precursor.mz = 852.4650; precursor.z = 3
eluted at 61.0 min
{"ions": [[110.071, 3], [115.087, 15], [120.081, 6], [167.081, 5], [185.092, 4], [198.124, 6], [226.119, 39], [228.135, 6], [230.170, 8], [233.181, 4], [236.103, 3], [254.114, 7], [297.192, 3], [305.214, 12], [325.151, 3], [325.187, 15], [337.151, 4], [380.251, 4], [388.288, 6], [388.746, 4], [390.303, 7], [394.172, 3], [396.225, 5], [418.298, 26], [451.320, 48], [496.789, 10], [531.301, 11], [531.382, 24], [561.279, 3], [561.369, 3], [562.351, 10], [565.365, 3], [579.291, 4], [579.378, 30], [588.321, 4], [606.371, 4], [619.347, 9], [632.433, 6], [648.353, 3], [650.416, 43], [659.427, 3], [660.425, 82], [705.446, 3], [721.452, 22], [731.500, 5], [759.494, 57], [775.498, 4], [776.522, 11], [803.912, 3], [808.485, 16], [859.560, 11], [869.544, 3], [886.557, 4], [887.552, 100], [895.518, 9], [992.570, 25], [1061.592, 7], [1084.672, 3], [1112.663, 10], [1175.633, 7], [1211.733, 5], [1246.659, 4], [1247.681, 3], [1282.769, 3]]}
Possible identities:
* [+304.2071]-LLEVQPQVANS[+79.9663]PSSAAQK[+304.2071] - firm
Formula: C96[13C]14H186N25[15N]4O37P
Calculated monoisotopic mass: 2554.3653 Da
Share of listed intensity explained: 83%
Cleavages seen: 15 of 17
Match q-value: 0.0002
Precursor neutral mass: 2554.373 Da
Labelled peaks: 167.081 [internal PS-H2O]; 185.092 [internal PS]; 198.124 [internal QP-CO]; 226.119 [internal QP]; 228.135 [internal VQ]; 305.214 [intact tag]; 325.187 [internal VQP]; 390.303 [a1]; 396.225 [internal PQVA]; 418.298 [b1]; 451.320 [y1]; 496.789 [y7 2+]; 531.301 [y8-H3PO4 2+]; 531.382 [b2]; 561.369 [y2-H2O]; 562.351 [y2-NH3]; 579.378 [y2]; 588.321 [y9-H3PO4 2+]; 632.433 [a3]; 650.416 [y3]; 660.425 [b3]; 721.452 [y4]; 731.500 [a4]; 759.494 [b4]; 808.485 [y5]; 859.560 [a5]; 869.544 [b5-H2O]; 887.552 [b5]; 895.518 [y6]; 992.570 [y7]; 1061.592 [y8-H3PO4]; 1084.672 [a7]; 1112.663 [b7]; 1175.633 [y9-H3PO4]; 1211.733 [b8]; 1282.769 [b9]

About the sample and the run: The analysed material came from Homo sapiens. The study asks how 3D spheroid culture, which mimics malignant peritoneal effusion, changes the proteome and phosphoproteome of high grade endometrial carcinoma cells, and whether the kinase MAPK14 (p38a) is needed for these changes. Wild type and MAPK14 knockout HEC-50B cells were grown as 2D monolayers or 3D spheroids for 12 days in biological triplicate, then TMTpro 16plex labelled and pooled. These runs are the phosphopeptide-enriched fractions of the pooled plex. Sample details: strain: HEC-50B; material: cells; time: 12 days culture; extract: phosphopeptides (Fe-NTA enrichment); mixed conditions: wild type and MAPK14 knockout, 2D monolayer and 3D spheroid; fraction: 1. Enzyme: trypsin. Fragmentation: HCD; instrument: Orbitrap Exploris 480.